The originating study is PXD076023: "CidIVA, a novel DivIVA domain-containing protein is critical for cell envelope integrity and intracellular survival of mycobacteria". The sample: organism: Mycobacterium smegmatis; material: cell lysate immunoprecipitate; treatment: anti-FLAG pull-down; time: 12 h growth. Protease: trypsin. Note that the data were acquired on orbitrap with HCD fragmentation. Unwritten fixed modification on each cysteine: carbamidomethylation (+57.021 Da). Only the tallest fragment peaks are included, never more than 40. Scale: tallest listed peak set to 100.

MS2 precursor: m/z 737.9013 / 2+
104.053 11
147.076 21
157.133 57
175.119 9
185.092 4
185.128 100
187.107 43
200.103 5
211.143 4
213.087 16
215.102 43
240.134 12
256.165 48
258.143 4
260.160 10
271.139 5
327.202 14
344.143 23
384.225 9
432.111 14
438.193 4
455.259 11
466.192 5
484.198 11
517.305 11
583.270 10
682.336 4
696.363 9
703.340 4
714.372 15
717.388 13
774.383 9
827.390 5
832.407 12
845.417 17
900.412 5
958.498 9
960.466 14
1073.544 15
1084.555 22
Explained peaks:
- y2 +AG, 147.076
- y3 +L, 260.160
- b2 +AL, 185.128
- b3 +A, 256.165
- b4 +A, 327.202
- b5 +G, 384.225
- b6 +A, 455.259
- b9 +STA, 714.372
- b10 +M, 845.417
- b11 +L, 958.498
- b9-H2O, 696.363
- a2, 157.133
- internal AAG, 200.103
- internal LGS-H2O, 240.134
- internal LGS, 258.143
- internal AAGA, 271.139
- immonium M, 104.053
What it could be:
#1 ALAAGASTAMLGSLLAG (confidence 0.99)
Chemical formula: C63H111N17O21S
Calculated mass: 1473.7861 Da
Precursor mass error: +1.3 ppm
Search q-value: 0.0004
Observed mass: 1473.788 Da
Peptide ends: one end was not made by the enzyme
Order taken from the database: A1-L2, S7-A9, G12-L14, A16-G17